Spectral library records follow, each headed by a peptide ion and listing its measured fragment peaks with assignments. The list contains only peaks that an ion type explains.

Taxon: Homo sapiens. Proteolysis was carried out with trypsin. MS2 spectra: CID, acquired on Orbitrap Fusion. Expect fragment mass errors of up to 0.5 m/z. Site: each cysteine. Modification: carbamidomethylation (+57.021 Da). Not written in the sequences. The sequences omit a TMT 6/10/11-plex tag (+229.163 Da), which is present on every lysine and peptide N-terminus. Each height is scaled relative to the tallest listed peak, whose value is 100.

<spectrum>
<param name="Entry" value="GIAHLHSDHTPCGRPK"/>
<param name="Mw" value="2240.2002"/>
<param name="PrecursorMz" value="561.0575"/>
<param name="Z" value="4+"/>
<mzs>304.78 429.93 471.34 472.38 507.87 530.69 545.43 591.50 608.47 609.52 648.87 649.78 692.55 721.49 722.52 761.07</mzs>
<intensities>28 25 22 36 100 43 43 58 40 15 17 18 88 44 22 29</intensities>
<annotation>"b4^2+" "b6^2+" "b3" "y6^2+" "y11^3+" "b8^2+" "y12^3+" "y8^2+" "b4" "b4 isotope" "y9^2+" "b10^2+" "y10^2+" "b5" "b5 isotope" "y11^2+"</annotation>
</spectrum>
Chance of being right: 0.99

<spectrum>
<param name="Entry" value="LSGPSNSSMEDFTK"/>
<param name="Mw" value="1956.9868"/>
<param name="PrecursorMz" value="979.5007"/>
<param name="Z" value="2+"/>
<mzs>343.31 376.30 430.29 477.33 487.34 624.37 625.30 739.48 785.53 786.40 868.40 872.45 970.42 1086.62 1173.48 1174.67 1219.59 1287.58 1334.66 1335.66 1528.68 1529.67 1582.76 1615.78 1616.78</mzs>
<intensities>13 20 16 14 17 100 22 17 14 8 9 11 11 9 18 14 23 11 77 49 11 9 12 24 19</intensities>
<annotation>"b1" "y1" "b2" "y2" "b3" "y3" "y3 isotope" "y4" "b6" "b6 isotope" "y5" "b7" "parent-H2O^2+" "y7" "y8" "y8 isotope" "b10" "y9" "b11" "b11 isotope" "y12" "y12 isotope" "b13" "y13" "y13 isotope"</annotation>
</spectrum>
Chance of being right: 0.99

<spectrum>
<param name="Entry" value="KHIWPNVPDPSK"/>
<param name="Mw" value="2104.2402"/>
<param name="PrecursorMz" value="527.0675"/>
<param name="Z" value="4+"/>
<mzs>280.78 376.26 386.77 436.28 445.38 463.29 516.18 542.06 560.41 561.41 667.61 675.34 772.48 773.62</mzs>
<intensities>35 7 52 10 32 5 32 3 11 3 100 4 7 38</intensities>
<annotation>"y3^2+" "y1" "y5^2+" "y6^2+" "b7^3+ or y2-H2O" "y2" "b9^3+" "y8^2+" "y3" "y3 isotope" "b7^2+" "y4" "y5" "b9^2+"</annotation>
</spectrum>
Chance of being right: 0.99

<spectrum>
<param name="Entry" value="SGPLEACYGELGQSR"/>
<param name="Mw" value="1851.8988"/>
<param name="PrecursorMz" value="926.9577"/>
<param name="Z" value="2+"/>
<mzs>560.27 584.41 713.33 746.34 784.41 909.57 917.97 1140.46 1269.54 1293.60 1406.67 1536.81</mzs>
<intensities>69 51 97 47 31 81 93 100 50 55 31 44</intensities>
<annotation>"y5" "b4" "b5" "y7" "b6" "y8" "parent-H2O^2+" "y10" "y11" "b10" "b11" "y14"</annotation>
</spectrum>
Chance of being right: 0.99

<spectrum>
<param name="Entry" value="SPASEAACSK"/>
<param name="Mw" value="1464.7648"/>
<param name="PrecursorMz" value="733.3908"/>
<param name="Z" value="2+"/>
<mzs>289.17 317.18 376.23 463.34 485.36 575.31 623.43 683.29 694.38 701.35 702.52 724.56 765.45 766.42 772.49 843.49 894.51 981.47 1003.51 1149.60 1150.67</mzs>
<intensities>14 51 16 23 10 18 39 9 23 33 16 80 39 13 21 14 17 17 10 100 31</intensities>
<annotation>"a1" "b1" "y1" "y2" "b3" "y9^2+" "y3" "b5-H2O" "y4" "b5" "b5 isotope" "parent-H2O^2+" "y5" "y5 isotope" "b6" "b7" "y6" "y7" "b8" "y9" "y9 isotope"</annotation>
</spectrum>
Chance of being right: 0.99

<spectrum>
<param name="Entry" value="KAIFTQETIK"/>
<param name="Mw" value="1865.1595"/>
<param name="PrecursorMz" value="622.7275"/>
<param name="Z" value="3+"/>
<mzs>329.73 376.24 377.14 386.44 459.94 489.38 510.60 574.38 587.50 590.42 591.59 616.95 639.00 689.52 719.43 771.50 847.50 948.48</mzs>
<intensities>46 78 20 61 73 34 33 56 15 69 16 100 72 37 38 18 23 21</intensities>
<annotation>"b2^2+" "y1" "y1 isotope" "b3^2+" "b4^2+" "y2" "b5^2+" "b6^2+" "b1" "y3" "y3 isotope" "parent-H2O^3+" "b7^2+" "b8^2+" "y4" "b3" "y5" "y6"</annotation>
</spectrum>
Chance of being right: 0.99